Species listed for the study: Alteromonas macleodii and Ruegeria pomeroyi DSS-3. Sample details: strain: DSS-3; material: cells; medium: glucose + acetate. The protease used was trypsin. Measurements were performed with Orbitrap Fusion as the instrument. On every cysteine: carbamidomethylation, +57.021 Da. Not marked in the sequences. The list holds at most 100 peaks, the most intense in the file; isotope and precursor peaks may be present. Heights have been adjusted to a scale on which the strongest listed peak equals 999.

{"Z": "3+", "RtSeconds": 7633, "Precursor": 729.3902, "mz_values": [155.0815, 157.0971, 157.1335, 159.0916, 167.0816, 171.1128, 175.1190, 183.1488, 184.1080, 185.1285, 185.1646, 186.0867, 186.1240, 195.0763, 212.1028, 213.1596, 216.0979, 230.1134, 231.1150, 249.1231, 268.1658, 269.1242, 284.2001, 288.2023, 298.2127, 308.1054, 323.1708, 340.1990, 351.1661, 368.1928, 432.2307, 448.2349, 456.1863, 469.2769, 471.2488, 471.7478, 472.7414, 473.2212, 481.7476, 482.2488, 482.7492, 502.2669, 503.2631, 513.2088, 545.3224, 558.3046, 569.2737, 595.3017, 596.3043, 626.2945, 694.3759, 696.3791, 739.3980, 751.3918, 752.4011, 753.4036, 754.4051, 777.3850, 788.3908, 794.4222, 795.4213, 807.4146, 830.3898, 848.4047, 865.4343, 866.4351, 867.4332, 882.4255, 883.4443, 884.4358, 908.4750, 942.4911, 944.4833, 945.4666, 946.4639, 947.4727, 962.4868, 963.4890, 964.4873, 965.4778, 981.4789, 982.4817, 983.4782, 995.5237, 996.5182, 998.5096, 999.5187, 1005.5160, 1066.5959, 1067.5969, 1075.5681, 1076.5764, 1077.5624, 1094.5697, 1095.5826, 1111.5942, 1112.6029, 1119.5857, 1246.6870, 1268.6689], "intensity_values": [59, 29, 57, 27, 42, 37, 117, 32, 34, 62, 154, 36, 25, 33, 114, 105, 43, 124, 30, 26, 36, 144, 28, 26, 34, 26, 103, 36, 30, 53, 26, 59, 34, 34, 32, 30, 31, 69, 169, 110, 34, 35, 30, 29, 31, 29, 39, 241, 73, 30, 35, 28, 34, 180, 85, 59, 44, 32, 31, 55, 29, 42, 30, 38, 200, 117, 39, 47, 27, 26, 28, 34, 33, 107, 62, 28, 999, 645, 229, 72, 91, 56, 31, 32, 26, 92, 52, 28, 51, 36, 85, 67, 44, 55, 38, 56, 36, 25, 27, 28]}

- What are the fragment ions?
  y1 +R at 175.12, y2 +L at 288.20, y3 +C at 448.23, y4 +F at 595.30, y5 +V at 694.38, y6 +G at 751.39, y7 +N at 865.43, y8 +P at 962.49, y8^2 at 481.75, y9 +L at 1075.57, b2 +VI at 213.16, b3 +A at 284.20, b5 +NA at 469.28, b9 at 794.42, b11 +FG at 998.51, b12 +L at 1111.59, y7-NH3 at 848.40, y8-NH3 at 945.47, b9-NH3 at 777.39, b11-NH3 at 981.48, b12-NH3 at 1094.57, a2 at 185.16, GP internal at 155.08, GV internal at 157.10, IA-CO internal at 157.13, GL internal at 171.11, PN-CO internal at 184.11, IA internal at 185.13, AN internal at 186.09, PN internal at 212.10, PGN internal at 269.12, FC internal at 308.11, PNGV internal at 368.19, y8^2+i at 482.25, y8^2+2i at 482.75, y4+i at 596.30, y6+i at 752.40, y6+2i at 753.40, y6+3i at 754.41, b9+i at 795.42, y7+i at 866.44, y7+2i at 867.43, y8-NH3+i at 946.46, y8-NH3+2i at 947.47, y8+i at 963.49, y8+2i at 964.49, b11-NH3+i at 982.48, b11-NH3+2i at 983.48, b11+i at 999.52, y9+i at 1076.58, b12-NH3+i at 1095.58, b12+i at 1112.60

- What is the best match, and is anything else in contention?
  VIANAGPGNFGLLPNGVFCLR
How sure: very high, 99%
Runners-up: none in contention

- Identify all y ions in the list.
  y1, y2, y3, y4, y5, y6, y7, y8 and y9.